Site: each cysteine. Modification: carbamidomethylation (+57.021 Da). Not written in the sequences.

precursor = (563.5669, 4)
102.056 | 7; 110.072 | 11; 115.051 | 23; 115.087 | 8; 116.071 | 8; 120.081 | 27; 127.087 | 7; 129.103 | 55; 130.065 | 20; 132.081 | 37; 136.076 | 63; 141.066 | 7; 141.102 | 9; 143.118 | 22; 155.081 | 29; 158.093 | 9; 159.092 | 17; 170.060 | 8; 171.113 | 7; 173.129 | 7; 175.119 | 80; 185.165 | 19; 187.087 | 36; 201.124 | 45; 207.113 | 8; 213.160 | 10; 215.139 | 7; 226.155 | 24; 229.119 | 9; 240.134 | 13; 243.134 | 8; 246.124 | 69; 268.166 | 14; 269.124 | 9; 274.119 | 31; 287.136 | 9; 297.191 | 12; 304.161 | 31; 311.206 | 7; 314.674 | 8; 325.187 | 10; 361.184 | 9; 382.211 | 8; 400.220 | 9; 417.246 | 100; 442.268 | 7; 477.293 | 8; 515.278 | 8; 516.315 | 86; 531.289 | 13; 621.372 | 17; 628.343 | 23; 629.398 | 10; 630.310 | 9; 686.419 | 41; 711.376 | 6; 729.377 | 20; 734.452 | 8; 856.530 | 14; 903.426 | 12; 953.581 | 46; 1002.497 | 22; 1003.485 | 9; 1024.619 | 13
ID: SWGTEKVDVPKAPGLGLVLER (high)
Mods: none
Precursor mass error: +0.6 ppm
Bond coverage: 12 of 20
Source protein: Pseudouridylate synthase 1 homolog (PUS1, Q9Y606)
Position in protein: 317-337
Observed mass: 2250.238 Da
Stretches of unproven order: S1-W2, G3-D8, P10-K11, G14-L15
Fragment annotation:
Imm-E	102.056
int. PG-CO	127.087
int. GL-CO	143.118
int. PG	155.081
y1-NH3	158.093
Imm-W	159.092
int. GL	171.113
y1	175.119
int. LV-CO	185.165
int. LV	213.160
int. LE-CO	215.139
int. PK	226.155
int. LE	243.134
a2	246.124
int. PGL	268.166
b2	274.119
y2-NH3	287.136
int. PKA	297.191
y2	304.161
int. PGLG	325.187
y3-NH3	400.220
y3	417.246
int. KVDV	442.268
y9²⁺	477.293
y4	516.315
y5	629.398
y6	686.419
y8	856.530
b8	903.426
y9	953.581
b9	1002.497
y10	1024.619

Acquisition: Biological source: Homo sapiens. Experimental condition: material: peripheral blood mononuclear cells; treatment: inflammatory stimulation; extract: cytoplasmic protein fraction; method: Q Exactive, shotgun LC-MS/MS. Proteolysis was carried out with trypsin. The peptide ions were fragmented by HCD.